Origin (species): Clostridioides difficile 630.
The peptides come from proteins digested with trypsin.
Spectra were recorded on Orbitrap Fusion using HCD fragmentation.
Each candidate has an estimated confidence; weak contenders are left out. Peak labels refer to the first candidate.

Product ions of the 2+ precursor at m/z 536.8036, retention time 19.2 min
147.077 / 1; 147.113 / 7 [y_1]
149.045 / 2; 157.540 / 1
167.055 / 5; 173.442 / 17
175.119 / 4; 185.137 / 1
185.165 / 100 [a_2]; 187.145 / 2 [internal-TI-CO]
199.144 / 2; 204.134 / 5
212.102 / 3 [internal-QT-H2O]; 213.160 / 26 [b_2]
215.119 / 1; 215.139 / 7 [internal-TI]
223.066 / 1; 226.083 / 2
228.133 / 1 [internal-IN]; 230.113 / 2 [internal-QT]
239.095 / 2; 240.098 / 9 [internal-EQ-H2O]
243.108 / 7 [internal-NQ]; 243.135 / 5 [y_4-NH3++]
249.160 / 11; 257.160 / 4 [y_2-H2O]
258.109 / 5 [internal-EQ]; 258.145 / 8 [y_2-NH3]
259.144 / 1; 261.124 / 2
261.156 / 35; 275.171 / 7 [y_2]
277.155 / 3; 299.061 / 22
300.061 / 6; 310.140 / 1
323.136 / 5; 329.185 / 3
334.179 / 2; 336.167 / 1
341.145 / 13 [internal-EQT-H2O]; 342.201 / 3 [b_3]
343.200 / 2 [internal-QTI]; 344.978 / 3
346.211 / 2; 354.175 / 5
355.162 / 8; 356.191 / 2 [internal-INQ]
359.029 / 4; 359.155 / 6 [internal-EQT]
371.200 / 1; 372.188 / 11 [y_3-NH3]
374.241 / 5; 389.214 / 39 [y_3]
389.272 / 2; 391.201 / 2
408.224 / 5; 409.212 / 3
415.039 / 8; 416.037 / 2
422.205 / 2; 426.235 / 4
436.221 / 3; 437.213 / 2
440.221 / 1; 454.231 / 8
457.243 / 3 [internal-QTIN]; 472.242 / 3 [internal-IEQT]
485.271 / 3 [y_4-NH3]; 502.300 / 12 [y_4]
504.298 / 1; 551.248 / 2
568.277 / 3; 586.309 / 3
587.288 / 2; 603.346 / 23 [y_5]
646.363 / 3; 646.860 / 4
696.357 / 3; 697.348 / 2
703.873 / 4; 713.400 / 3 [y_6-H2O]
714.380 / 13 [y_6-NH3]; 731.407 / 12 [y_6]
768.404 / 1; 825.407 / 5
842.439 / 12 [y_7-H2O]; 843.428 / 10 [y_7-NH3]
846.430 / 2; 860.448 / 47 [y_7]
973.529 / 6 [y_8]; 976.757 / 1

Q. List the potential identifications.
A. VIEQTINQK
Chance of being right: 0.99

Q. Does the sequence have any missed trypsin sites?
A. No.

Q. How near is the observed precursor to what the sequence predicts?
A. With a calculated m/z of 536.8035, the error comes to +0.2 ppm.

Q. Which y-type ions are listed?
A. y1, y2, y3, y4, y5, y6, y7 and y8.

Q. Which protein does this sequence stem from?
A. Acetyl-coenzyme A carboxylase carboxyl transferase subunit beta (accD, Q187P6), residues 237 to 245.